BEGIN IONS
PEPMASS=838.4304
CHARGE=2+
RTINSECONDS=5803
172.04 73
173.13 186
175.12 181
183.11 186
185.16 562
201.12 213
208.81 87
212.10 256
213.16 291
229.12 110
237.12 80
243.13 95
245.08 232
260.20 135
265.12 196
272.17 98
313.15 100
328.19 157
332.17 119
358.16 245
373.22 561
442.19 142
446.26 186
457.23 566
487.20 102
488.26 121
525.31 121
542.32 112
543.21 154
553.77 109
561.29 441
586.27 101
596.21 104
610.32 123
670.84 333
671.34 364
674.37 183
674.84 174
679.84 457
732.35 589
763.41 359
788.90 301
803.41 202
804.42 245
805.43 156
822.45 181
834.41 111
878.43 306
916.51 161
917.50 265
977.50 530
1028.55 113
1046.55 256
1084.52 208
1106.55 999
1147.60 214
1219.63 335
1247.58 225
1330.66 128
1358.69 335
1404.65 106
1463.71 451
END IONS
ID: VIDEIEVDKFDTPR, 0.99
Modifications: none; Molecular formula: C74H118N18O26; Theoretical neutral mass: 1674.8465 Da; Bonds covered: 11 of 13; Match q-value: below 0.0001; Precursor neutral mass: 1674.846 Da; Residues whose order the peaks leave open: K9-D11
Marked peaks:
175.12 → y1
185.16 → a2
201.12 → internal-ID-28
213.16 → b2
229.12 → internal-ID
243.13 → internal-EI
245.08 → internal-DE
272.17 → y2
328.19 → b3
358.16 → internal-IDE
373.22 → y3
457.23 → b4
487.20 → internal-DEIE
553.77 → y9^2
610.32 → y10^2
674.84 → y11^2
732.35 → y12^2
763.41 → y6
788.90 → y13^2
878.43 → y7
977.50 → y8
1106.55 → y9
1219.63 → y10
1330.66 → y11-18
1463.71 → y12

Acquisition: Sample species: Aquifex aeolicus. Recorded for this sample: strain: VF5; material: cells; medium: SME mineral medium with thiosulfate under H2/CO2; time: late exponential phase; extract: total protein extract (5% SDS), S-Trap digestion. Proteins were proteolysed with trypsin. The measurements used Q Exactive as the mass spectrometer and HCD for fragmentation.